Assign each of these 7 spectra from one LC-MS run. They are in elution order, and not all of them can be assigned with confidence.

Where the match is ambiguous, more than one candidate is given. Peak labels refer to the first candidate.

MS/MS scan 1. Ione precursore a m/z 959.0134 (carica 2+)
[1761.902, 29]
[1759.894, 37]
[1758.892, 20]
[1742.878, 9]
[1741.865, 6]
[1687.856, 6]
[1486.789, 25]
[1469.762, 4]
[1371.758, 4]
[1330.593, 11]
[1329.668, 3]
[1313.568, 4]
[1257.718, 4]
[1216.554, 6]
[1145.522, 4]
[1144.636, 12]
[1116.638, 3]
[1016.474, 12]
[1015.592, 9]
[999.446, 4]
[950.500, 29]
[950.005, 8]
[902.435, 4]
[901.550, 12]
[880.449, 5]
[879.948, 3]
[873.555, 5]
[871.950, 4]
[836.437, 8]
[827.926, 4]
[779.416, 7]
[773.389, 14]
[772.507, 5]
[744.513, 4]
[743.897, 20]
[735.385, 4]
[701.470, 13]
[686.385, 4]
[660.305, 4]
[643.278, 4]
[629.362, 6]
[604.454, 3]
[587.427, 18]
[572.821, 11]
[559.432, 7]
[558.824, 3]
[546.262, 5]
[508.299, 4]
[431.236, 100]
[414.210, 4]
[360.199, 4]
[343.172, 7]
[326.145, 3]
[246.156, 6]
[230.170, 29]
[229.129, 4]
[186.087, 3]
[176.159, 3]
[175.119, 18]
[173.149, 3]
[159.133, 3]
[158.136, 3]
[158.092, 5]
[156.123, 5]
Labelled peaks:
| m/z | ion |
|---|---|
| 175.119 | y1 +R |
| 246.156 | y2 +A |
| 360.199 | y3 +N |
| 431.236 | y4 +A |
| 546.262 | y5 +D |
| 660.305 | y6 +N |
| 773.389 | y7 +L |
| 902.435 | y8 +E |
| 1016.474 | y9 +N |
| 1145.522 | y10 +E |
| 1216.554 | y11 +A |
| 1330.593 | y12 +N |
| 587.427 | b1 +[TMT6plex]-K[TMT6plex] |
| 701.470 | b2 +N |
| 772.507 | b3 +A |
| 901.550 | b4 +E |
| 1015.592 | b5 +N |
| 1144.636 | b6 +E |
| 572.821 | b6++ |
| 1257.718 | b7 +L |
| 629.362 | b7++ |
| 1371.758 | b8 +N |
| 686.385 | b8++ |
| 1486.789 | b9 +D |
| 743.897 | b9++ |
| 779.416 | b10++ +A |
| 836.437 | b11++ +N |
| 871.950 | b12++ +A |
| 158.092 | y1-NH3 |
| 229.129 | y2-NH3 |
| 343.172 | y3-NH3 |
| 414.210 | y4-NH3 |
| 643.278 | y6-NH3 |
| 999.446 | y9-NH3 |
| 1313.568 | y12-NH3 |
| 1469.762 | b9-NH3 |
| 735.385 | b9-NH3++ |
| 827.926 | b11-NH3++ |
| 559.432 | a1 |
| 744.513 | a3 |
| 873.555 | a4 |
| 1116.638 | a6 |
| 950.005 | precursor-H2O++ |
| 950.500 | precursor-NH3++ |
| 186.087 | int(NA) |
| 230.170 | whole tag |
ID: [TMT6plex]-K[TMT6plex]NAENELNDANAR [firm, 99%]

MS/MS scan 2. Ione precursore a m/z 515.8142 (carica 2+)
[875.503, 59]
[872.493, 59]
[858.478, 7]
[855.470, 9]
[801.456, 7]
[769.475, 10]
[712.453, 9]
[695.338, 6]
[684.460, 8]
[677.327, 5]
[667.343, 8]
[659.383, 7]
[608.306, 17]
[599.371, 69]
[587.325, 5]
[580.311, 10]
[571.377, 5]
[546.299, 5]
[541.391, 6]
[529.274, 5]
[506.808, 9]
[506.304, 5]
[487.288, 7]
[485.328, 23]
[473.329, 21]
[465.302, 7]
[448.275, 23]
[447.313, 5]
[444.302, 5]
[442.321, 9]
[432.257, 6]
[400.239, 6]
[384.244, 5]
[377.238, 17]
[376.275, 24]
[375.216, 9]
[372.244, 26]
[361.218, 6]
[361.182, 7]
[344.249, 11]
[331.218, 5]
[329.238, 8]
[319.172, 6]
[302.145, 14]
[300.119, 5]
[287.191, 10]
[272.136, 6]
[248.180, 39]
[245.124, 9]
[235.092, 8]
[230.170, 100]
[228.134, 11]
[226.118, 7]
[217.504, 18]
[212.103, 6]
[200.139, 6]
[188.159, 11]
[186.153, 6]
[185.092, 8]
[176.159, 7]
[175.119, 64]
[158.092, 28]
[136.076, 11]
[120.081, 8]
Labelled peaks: none made
ID: no confident match

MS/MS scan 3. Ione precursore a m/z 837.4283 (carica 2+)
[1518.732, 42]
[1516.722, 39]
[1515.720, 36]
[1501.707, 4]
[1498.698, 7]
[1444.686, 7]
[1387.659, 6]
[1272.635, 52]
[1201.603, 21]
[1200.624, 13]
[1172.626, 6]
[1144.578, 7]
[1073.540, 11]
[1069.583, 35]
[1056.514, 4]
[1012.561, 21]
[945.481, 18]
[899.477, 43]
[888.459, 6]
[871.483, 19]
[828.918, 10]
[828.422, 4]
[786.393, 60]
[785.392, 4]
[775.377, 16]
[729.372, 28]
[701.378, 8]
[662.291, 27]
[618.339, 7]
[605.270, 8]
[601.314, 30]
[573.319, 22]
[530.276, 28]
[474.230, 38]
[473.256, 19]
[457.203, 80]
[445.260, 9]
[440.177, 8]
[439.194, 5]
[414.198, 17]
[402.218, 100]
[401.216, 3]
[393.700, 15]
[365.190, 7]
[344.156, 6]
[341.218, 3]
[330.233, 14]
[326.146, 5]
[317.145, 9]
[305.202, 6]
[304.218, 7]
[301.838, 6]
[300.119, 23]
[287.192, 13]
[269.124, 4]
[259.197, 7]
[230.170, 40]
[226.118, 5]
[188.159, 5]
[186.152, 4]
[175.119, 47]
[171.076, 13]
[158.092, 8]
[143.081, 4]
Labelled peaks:
| m/z | ion |
|---|---|
| 175.119 | y1 +R |
| 474.230 | y4 +P[Oxidation]GE |
| 605.270 | y5 +M |
| 662.291 | y6 +G |
| 775.377 | y7 +I |
| 888.459 | y8 +L |
| 945.481 | y9 +G |
| 1073.540 | y10 +Q |
| 1144.578 | y11 +A |
| 1201.603 | y12 +G |
| 1272.635 | y13 +A |
| 1387.659 | y14 +D |
| 287.192 | b1 +[TMT6plex]-G |
| 402.218 | b2 +D |
| 473.256 | b3 +A |
| 530.276 | b4 +G |
| 601.314 | b5 +A |
| 729.372 | b6 +Q |
| 786.393 | b7 +G |
| 899.477 | b8 +L |
| 1012.561 | b9 +I |
| 1069.583 | b10 +G |
| 1200.624 | b11 +M |
| 158.092 | y1-NH3 |
| 344.156 | y3-NH3 |
| 457.203 | y4-NH3 |
| 1056.514 | y10-NH3 |
| 259.197 | a1 |
| 445.260 | a3 |
| 573.319 | a5 |
| 701.378 | a6 |
| 871.483 | a8 |
| 1172.626 | a11 |
| 828.422 | precursor-H2O++ |
| 828.918 | precursor-NH3++ |
| 143.081 | int(P[Oxidation]G-CO) |
| 171.076 | int(P[Oxidation]G) |
| 300.119 | int(P[Oxidation]GE) |
| 341.218 | int(GLIG) |
| 230.170 | whole tag |
ID: [TMT6plex]-GDAGAQGLIGMP[Oxidation]GER [firm, 99%]

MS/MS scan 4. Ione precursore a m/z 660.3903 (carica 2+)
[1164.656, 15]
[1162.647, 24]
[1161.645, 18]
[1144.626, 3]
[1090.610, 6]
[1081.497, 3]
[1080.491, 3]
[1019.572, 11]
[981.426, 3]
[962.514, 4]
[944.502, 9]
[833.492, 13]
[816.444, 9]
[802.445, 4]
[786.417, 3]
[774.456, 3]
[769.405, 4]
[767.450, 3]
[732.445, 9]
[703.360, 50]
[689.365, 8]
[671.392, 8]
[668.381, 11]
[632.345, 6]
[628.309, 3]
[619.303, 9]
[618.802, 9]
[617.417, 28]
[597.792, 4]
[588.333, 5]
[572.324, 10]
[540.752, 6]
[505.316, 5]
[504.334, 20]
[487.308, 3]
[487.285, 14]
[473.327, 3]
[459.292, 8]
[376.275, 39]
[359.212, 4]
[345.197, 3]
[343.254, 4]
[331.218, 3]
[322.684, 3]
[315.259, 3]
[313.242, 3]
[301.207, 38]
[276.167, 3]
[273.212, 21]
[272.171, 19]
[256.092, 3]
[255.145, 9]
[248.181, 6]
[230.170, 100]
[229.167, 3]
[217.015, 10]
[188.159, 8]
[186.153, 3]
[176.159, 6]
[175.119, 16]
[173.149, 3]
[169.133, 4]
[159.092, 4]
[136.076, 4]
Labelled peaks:
| m/z | ion |
|---|---|
| 376.275 | y1 +K[TMT6plex] |
| 504.334 | y2 +Q |
| 617.417 | y3 +I |
| 732.445 | y4 +D |
| 833.492 | y5 +T |
| 1019.572 | y6 +W |
| 301.207 | b1 +[TMT6plex]-A |
| 487.285 | b2 +W |
| 588.333 | b3 +T |
| 703.360 | b4 +D |
| 816.444 | b5 +I |
| 944.502 | b6 +Q |
| 487.308 | y2-NH3 |
| 273.212 | a1 |
| 459.292 | a2 |
| 159.092 | imm W |
| 230.170 | whole tag |
ID: [TMT6plex]-AWTDIQK[TMT6plex] [firm, 99%]

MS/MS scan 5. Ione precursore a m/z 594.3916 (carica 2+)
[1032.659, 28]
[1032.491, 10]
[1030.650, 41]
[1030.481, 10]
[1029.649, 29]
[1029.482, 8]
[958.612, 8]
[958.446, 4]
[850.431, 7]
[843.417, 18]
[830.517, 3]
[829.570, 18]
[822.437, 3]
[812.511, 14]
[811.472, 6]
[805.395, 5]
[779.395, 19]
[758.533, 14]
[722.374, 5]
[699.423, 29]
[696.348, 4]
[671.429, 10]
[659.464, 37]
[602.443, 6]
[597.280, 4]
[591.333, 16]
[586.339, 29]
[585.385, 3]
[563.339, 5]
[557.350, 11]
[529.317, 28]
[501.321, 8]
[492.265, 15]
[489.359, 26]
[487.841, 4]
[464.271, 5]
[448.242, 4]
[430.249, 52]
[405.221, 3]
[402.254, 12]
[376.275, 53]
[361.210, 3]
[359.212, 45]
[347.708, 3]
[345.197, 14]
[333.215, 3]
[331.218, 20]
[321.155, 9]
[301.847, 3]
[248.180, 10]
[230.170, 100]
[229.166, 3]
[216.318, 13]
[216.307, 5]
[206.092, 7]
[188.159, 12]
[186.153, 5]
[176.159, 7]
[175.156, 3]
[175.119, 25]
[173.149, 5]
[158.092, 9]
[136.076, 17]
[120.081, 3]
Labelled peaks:
| m/z | ion |
|---|---|
| 376.275 | y1 +K[TMT6plex] |
| 489.359 | y2 +L |
| 602.443 | y3 +L |
| 659.464 | y4 +G |
| 758.533 | y5 +V |
| 829.570 | y6 +A |
| 359.212 | b1 +[TMT6plex]-E |
| 430.249 | b2 +A |
| 529.317 | b3 +V |
| 586.339 | b4 +G |
| 699.423 | b5 +L |
| 812.511 | b6 +L |
| 331.218 | a1 |
| 402.254 | a2 |
| 501.321 | a3 |
| 671.429 | a5 |
| 585.385 | precursor-H2O++ |
| 230.170 | whole tag |
ID: [TMT6plex]-EAVGLLK[TMT6plex] [firm, 99%]

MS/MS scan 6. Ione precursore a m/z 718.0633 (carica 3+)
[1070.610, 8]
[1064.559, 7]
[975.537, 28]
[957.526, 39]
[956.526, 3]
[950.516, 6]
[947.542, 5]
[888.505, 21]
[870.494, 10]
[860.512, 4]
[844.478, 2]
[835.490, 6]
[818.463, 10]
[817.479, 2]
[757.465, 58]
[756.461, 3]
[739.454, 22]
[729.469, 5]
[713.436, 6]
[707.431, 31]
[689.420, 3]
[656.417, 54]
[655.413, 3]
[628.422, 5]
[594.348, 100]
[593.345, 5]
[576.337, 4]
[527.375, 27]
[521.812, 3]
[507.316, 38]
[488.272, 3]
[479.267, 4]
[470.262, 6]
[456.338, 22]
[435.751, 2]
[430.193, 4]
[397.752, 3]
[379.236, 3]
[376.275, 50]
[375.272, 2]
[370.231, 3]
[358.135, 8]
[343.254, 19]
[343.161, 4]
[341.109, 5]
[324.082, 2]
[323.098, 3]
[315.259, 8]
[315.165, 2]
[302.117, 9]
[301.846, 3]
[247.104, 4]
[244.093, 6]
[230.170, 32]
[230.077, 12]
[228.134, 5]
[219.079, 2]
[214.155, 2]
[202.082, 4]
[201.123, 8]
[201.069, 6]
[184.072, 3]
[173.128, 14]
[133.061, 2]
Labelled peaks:
| m/z | ion |
|---|---|
| 376.275 | y1 +K[TMT6plex] |
| 507.316 | y2 +M |
| 594.348 | y3 +S |
| 707.431 | y4 +L |
| 835.490 | y5 +Q |
| 950.516 | y6 +D |
| 1064.559 | y7 +N |
| 343.254 | b1 +[TMT6plex]-I |
| 456.338 | b2 +L |
| 527.375 | b3 +A |
| 656.417 | b4 +E |
| 757.465 | b5 +T |
| 888.505 | b6 +M |
| 975.537 | b7 +S |
| 576.337 | y3-H2O |
| 689.420 | y4-H2O |
| 817.479 | y5-H2O |
| 818.463 | y5-NH3 |
| 739.454 | b5-H2O |
| 870.494 | b6-H2O |
| 957.526 | b7-H2O |
| 1070.610 | b8-H2O |
| 315.259 | a1 |
| 628.422 | a4 |
| 729.469 | a5 |
| 860.512 | a6 |
| 947.542 | a7 |
| 173.128 | int(SI-CO) |
| 201.069 | int(MS-H2O) |
| 201.123 | int(SI) |
| 202.082 | int(ND-CO) |
| 219.079 | int(MS) |
| 228.134 | int(IN) |
| 230.077 | int(ND) |
| 244.093 | int(DQ) |
| 315.165 | int(SIN) |
| 343.161 | int(IND) |
| 358.135 | int(NDQ) |
| 430.193 | int(SIND) |
| 230.170 | whole tag |
ID: [TMT6plex]-ILAETMSINDQLSMK[TMT6plex] [firm, 99%]

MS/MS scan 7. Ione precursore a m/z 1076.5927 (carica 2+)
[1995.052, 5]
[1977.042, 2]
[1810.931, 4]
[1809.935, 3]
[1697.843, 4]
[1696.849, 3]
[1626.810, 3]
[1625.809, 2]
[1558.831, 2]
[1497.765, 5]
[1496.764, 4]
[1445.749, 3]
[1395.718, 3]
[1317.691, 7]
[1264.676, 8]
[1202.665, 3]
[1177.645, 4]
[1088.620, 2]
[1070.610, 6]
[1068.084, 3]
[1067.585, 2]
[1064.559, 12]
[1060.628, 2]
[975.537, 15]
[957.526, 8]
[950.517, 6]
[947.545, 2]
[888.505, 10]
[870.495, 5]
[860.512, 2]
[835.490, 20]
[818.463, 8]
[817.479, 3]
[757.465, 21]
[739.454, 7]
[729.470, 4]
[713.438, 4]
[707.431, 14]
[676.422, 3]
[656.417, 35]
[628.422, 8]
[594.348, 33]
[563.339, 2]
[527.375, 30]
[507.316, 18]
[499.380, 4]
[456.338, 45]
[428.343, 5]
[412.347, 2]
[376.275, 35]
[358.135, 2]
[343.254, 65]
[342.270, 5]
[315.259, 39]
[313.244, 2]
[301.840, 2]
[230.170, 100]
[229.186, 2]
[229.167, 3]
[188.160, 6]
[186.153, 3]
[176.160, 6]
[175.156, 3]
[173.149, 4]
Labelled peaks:
| m/z | ion |
|---|---|
| 376.275 | y1 +K[TMT6plex] |
| 507.316 | y2 +M |
| 594.348 | y3 +S |
| 707.431 | y4 +L |
| 835.490 | y5 +Q |
| 950.517 | y6 +D |
| 1064.559 | y7 +N |
| 1177.645 | y8 +I |
| 1264.676 | y9 +S |
| 1395.718 | y10 +M |
| 1496.764 | y11 +T |
| 1625.809 | y12 +E |
| 1696.849 | y13 +A |
| 1809.935 | y14 +L |
| 343.254 | b1 +[TMT6plex]-I |
| 456.338 | b2 +L |
| 527.375 | b3 +A |
| 656.417 | b4 +E |
| 757.465 | b5 +T |
| 888.505 | b6 +M |
| 975.537 | b7 +S |
| 1088.620 | b8 +I |
| 1202.665 | b9 +N |
| 1317.691 | b10 +D |
| 1445.749 | b11 +Q |
| 1558.831 | b12 +L |
| 817.479 | y5-H2O |
| 818.463 | y5-NH3 |
| 739.454 | b5-H2O |
| 870.495 | b6-H2O |
| 957.526 | b7-H2O |
| 1070.610 | b8-H2O |
| 315.259 | a1 |
| 428.343 | a2 |
| 499.380 | a3 |
| 628.422 | a4 |
| 729.470 | a5 |
| 860.512 | a6 |
| 947.545 | a7 |
| 1060.628 | a8 |
| 1067.585 | precursor-H2O++ |
| 1068.084 | precursor-NH3++ |
| 358.135 | int(NDQ) |
| 230.170 | whole tag |
| 1497.765 | y11 13C |
| 1626.810 | y12 13C |
| 1697.843 | y13 13C |
| 1810.931 | y14 13C |
ID: [TMT6plex]-ILAETMSINDQLSMK[TMT6plex] [firm, 99%]

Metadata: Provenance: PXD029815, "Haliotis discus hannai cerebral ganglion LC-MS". Species of origin: Haliotis discus hannai. Experimental condition: run type: fraction series; material: cerebral ganglion; time of day: 00:00 (group D) and 12:00 (group L) mixed in TMT set. The sample was digested using trypsin. Instrument = LTQ FT; fragmentation = HCD.